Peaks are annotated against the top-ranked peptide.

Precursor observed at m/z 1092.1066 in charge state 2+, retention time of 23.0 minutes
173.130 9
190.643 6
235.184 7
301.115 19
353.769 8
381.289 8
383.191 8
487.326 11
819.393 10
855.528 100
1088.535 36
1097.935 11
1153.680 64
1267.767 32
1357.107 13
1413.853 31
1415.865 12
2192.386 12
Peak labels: 487.326 y5+, 855.528 y9+, 1153.680 y12+, 1413.853 y14+, 301.115 b3+
Best match: ANDLGGLEFLGQLPGTLGALVK, 60% or another sequence or form, 40%

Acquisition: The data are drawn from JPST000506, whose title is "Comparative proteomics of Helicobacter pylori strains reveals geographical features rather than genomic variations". The sample: organism: Helicobacter pylori. The protein sample was treated with trypsin for digestion.